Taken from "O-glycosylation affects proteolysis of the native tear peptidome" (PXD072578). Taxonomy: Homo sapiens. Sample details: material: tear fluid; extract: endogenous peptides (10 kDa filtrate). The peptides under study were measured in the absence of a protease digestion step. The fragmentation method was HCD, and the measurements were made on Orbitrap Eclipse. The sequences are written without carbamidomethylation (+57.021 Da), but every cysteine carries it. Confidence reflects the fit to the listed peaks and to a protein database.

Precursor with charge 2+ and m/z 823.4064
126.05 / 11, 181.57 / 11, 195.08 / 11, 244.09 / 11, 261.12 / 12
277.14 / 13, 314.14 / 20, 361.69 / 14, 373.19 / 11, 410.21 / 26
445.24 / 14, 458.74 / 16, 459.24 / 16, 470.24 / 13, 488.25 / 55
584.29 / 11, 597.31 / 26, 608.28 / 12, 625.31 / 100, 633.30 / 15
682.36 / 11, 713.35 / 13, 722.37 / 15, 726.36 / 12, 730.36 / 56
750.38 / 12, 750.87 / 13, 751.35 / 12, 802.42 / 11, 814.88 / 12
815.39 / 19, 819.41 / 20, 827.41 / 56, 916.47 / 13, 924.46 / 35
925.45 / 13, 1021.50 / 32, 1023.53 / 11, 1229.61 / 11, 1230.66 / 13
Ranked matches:
1. GHHRHPPPPPFQNQ | 99%
Modifications: none | Formula: C74H104N26O18 | Monoisotopic mass: 1644.8022 Da | Error: -2.4 ppm | Explained intensity: 73% | Bonds covered: 9 of 13 | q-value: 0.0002 | Protein match: Proline-rich protein 4 (PRR4, Q16378) | Residues: 78-91 | Species: Homo sapiens | Observed mass: 1644.798 Da
Peak assignments:
126.05 / 11 (?), 181.57 / 11 (?), 195.08 / 11 (?), 244.09 / 11 (y_2-NH3), 261.12 / 12 (y_2)
277.14 / 13 (?), 314.14 / 20 (b_3-H2O), 361.69 / 14 (?), 373.19 / 11 (int. PFQ), 410.21 / 26 (b_7^2+)
445.24 / 14 (?), 458.74 / 16 (b_8^2+), 459.24 / 16 (?), 470.24 / 13 (b_4-H2O), 488.25 / 55 (b_4)
584.29 / 11 (int. PPFQN), 597.31 / 26 (a_5), 608.28 / 12 (b_5-NH3), 625.31 / 100 (b_5), 633.30 / 15 (y_5)
682.36 / 11 (?), 713.35 / 13 (?), 722.37 / 15 (b_6), 726.36 / 12 (y_12^2+), 730.36 / 56 (y_6)
750.38 / 12 (b_13^2+), 750.87 / 13 (?), 751.35 / 12 (?), 802.42 / 11 (?), 814.88 / 12 (p-NH3^2+)
815.39 / 19 (?), 819.41 / 20 (b_7), 827.41 / 56 (y_7), 916.47 / 13 (b_8), 924.46 / 35 (y_8)
925.45 / 13 (?), 1021.50 / 32 (y_9), 1023.53 / 11 (?), 1229.61 / 11 (?), 1230.66 / 13 (?)